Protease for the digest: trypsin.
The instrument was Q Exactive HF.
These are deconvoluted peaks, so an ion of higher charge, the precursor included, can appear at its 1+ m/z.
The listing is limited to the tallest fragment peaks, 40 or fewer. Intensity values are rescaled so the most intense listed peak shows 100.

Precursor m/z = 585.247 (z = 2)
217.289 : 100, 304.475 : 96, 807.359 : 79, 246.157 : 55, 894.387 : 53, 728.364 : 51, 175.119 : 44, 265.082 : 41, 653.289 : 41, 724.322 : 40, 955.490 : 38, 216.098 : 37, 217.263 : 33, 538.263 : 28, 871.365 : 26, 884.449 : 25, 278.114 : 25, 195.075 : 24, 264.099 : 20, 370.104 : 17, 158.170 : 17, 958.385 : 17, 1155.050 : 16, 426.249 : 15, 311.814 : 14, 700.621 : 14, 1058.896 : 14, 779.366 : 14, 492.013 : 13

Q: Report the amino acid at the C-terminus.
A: Arginine, R.

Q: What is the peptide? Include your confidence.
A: NPSM[+15.9949]ADYEAR
Certainty: confident, 99%
Not ruled out: n/a

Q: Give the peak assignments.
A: y(1) (175.119), y(2) (246.157), y(4) (538.263), y(5) (653.289), y(6) (724.322), y(7) (871.365), y(8) (958.385), y(7)-CH4SO (807.359), b(2)-NH3 (195.075)

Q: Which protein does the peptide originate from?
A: E3 ubiquitin-protein ligase XIAP (XIAP, P98170), residues 259 to 268.

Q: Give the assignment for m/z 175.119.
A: Peak m/z 175.119 -> y(1): the last residue (R), charge 1+.

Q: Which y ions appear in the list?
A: y1, y2, y4, y5, y6, y7 and y8.